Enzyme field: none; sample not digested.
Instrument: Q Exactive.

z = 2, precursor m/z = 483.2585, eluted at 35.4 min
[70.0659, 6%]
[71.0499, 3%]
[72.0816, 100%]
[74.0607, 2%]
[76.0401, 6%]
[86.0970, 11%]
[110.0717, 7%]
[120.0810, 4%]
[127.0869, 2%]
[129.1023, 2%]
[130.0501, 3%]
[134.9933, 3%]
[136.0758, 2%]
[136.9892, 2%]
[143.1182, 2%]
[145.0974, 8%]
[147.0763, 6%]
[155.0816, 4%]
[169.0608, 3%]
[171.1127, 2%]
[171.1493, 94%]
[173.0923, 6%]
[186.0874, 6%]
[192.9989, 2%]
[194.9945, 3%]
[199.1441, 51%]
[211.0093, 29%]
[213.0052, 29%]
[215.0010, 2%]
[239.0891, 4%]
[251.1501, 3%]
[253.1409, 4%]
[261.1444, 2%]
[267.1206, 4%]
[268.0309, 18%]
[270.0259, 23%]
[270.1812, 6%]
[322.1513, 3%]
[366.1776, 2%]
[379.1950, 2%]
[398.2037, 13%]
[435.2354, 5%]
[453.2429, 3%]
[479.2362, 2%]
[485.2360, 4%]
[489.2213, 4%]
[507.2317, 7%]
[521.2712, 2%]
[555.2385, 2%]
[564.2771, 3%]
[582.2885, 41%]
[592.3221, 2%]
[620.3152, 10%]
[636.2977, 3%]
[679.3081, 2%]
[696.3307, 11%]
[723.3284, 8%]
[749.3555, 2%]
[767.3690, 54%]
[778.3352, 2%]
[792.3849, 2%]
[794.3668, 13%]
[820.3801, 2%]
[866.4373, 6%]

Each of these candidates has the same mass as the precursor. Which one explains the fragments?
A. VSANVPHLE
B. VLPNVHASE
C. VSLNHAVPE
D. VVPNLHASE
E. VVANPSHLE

The answer is E. Compare the matched b and y ions: 3 for A, 1 for B, 1 for C, 3 for D and 9 for E.

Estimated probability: 0.99
Peak identities:
- 261.1444: y2+
- 398.2037: y3+
- 485.2360: y4+
- 582.2885: y5+
- 696.3307: y6+
- 767.3690: y7+
- 866.4373: y8+
- 199.1441: b2+
- 270.1812: b3+
- 130.0501: y1-H2O+
- 564.2771: y5-H2O+
- 679.3081: y6-NH3+
- 749.3555: y7-H2O+
- 171.1493: a2+
- 143.1182: internal VA-CO
- 171.1127: internal VA
- 186.0874: internal AN
- 251.1501: internal HL
- 322.1513: internal PSH
- 435.2354: internal PSHL
- 70.0659: immonium P
- 72.0816: immonium V
- 86.0970: immonium L/I
- 110.0717: immonium H